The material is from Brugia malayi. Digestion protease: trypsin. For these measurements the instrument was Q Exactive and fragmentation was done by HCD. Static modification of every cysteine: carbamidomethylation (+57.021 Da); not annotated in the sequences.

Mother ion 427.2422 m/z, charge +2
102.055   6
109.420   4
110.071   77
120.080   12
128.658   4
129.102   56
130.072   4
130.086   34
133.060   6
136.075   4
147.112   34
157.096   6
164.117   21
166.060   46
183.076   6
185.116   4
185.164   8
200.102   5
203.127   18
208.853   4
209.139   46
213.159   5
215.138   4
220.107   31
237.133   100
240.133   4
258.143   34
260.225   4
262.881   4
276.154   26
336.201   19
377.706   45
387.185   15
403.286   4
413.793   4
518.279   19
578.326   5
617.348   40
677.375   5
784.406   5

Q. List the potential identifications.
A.
#1 VHVIEEK, confident

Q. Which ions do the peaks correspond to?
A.
b2	237.133
imm H	110.071
y1-H2O	129.102
a2	209.139
y6++	377.706
y5	617.348
y2-H2O	258.143
y1	147.112
y1-NH3	130.086
y2	276.154
b3	336.201
y4	518.279
y3-H2O	387.185
internal VI-CO	185.164
imm E	102.055
b5	578.326
internal VI	213.159

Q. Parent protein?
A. Peroxisomal membrane protein PEX14 (Bma-prx-14, A0A0K0JIB2), residues 150 to 156.